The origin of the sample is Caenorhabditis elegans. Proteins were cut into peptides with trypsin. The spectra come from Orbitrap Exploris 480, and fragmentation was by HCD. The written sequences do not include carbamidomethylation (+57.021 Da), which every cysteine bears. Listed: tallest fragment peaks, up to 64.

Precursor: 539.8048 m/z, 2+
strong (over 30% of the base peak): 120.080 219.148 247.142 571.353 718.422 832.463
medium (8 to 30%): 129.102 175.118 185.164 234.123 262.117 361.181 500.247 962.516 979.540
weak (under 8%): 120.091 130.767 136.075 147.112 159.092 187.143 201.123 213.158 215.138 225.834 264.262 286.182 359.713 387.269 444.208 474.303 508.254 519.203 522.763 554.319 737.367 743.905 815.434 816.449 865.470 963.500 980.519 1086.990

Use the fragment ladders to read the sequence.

Precursor (2+) at m/z 539.8048: neutral mass 1077.595 Da.

y ladder, starting at 19.018 for water plus a proton, read from the C-terminus:
y1 175.118: +156.100 = R
y 474.303: +299.185 = an unassigned stretch
y 571.353: +97.050 = P
y 718.422: +147.069 = F
y 832.463: +114.041 = N
y 979.540: +147.077 = F
Mass difference, last y ion to MH+: 99.06 = V

Beginning at a proton (1.007), read the b ions from the N-terminus:
b2 247.142: +246.135 = a gap that fits F + V (order open)
b3 361.181: +114.039 = N
b4 508.254: +147.073 = F

Putting the steps together: VFNFP[299.185]R. This is not a full sequence.

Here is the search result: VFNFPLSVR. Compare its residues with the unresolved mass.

LSV weighs 299.185, for the gap of 299.185.
Whole peptide: calculated 1077.597 Da, measured 1077.595.

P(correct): 99%
Matched peaks: 120.080 (imm. F) | 175.118 (y(1)) | 201.123 (internal LS) | 219.148 (a(2)) | 234.123 (internal FN-CO) | 247.142 (b(2)) | 262.117 (internal FN) | 286.182 (y(5)^2+) | 359.713 (y(6)^2+) | 361.181 (b(3)) | 474.303 (y(4)) | 508.254 (b(4)) | 554.319 (y(5)-NH3) | 571.353 (y(5)) | 718.422 (y(6)) | 815.434 (y(7)-NH3) | 832.463 (y(7)) | 962.516 (y(8)-NH3) | 979.540 (y(8))